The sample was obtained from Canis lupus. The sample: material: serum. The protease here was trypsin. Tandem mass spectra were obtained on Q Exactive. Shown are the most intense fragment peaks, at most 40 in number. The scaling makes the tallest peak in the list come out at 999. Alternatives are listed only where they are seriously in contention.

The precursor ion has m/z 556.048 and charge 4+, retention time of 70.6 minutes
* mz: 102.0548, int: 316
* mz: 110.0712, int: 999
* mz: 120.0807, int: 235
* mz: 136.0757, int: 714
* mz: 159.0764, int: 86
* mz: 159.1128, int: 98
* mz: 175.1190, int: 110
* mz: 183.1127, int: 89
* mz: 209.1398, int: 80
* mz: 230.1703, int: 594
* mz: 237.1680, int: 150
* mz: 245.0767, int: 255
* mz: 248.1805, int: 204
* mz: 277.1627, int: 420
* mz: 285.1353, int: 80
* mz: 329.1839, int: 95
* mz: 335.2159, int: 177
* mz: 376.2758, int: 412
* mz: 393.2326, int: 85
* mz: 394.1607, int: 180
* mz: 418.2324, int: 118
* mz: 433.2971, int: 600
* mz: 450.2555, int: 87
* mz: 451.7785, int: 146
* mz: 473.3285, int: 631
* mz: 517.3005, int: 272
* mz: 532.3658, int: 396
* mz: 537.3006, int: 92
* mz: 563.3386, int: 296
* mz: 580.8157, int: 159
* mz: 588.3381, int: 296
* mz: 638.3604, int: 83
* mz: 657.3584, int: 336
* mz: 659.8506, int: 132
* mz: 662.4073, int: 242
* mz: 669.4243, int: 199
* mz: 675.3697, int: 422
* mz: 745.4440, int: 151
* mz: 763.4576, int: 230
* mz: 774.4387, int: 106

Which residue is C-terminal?
K (lysine).

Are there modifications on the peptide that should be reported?
Affirmative: a TMT 6/10/11-plex tag on the N-terminus and a TMT 6/10/11-plex tag on K18.

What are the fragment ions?
376.2758 y1, 433.2971 y2, 532.3658 y3, 669.4243 y4, 335.2159 y4^2, 537.3006 y8^2, 580.8157 y9^2, 659.8506 y11^2, 418.2324 b2, 517.3005 b3, 588.3381 b4, 675.3697 b5, 774.4387 b6, 657.3584 b5-H2O, 159.0764 int. AS, 285.1353 int. FH, 102.0548 immonium E, 110.0712 immonium H, 120.0807 immonium F, 230.1703 tag ion

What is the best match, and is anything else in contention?
[TMT6plex]-MGVASVESASGEAFHVGK[TMT6plex]
Estimated confidence: high, 99%

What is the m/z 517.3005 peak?
At m/z 517.3005: b3, corresponding to the first 3 residues (MGV), charge 1+.

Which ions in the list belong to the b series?
b2, b3, b4, b5 and b6.